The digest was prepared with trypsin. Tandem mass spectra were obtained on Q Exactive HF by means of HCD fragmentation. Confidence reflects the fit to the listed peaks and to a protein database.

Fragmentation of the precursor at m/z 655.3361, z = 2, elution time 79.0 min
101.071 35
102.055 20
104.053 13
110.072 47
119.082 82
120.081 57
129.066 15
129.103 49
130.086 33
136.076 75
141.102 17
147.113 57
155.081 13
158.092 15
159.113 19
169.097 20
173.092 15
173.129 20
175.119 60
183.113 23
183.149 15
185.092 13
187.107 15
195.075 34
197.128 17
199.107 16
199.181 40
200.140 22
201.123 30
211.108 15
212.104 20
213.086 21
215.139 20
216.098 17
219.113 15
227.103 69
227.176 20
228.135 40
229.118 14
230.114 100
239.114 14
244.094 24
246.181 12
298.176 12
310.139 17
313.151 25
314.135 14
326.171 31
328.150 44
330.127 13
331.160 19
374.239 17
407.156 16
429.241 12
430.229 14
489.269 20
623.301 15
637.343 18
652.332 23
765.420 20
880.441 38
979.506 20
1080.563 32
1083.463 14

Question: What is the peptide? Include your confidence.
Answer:
* TQTVDLYDQVK 99%

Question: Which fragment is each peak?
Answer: 147.113: y1 +K; 246.181: y2 +V; 374.239: y3 +Q; 489.269: y4 +D; 652.332: y5 +Y; 765.420: y6 +L; 880.441: y7 +D; 979.506: y8 +V; 1080.563: y9 +T; 230.114: b2 +TQ; 331.160: b3 +T; 430.229: b4 +V; 129.103: y1-18; 130.086: y1-17; 212.104: b2-18; 213.086: b2-17; 313.151: b3-18; 314.135: b3-17; 407.156: YDQ internal; 101.071: imm. Q; 136.076: imm. Y

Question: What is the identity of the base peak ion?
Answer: m/z 230.114 represents b2, namely the first 2 residues (TQ), charge 1+.

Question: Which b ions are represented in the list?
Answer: b2, b3 and b4.

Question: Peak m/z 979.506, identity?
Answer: The ion at m/z 979.506 is y8, corresponding to the last 8 residues (VDLYDQVK), charge 1+.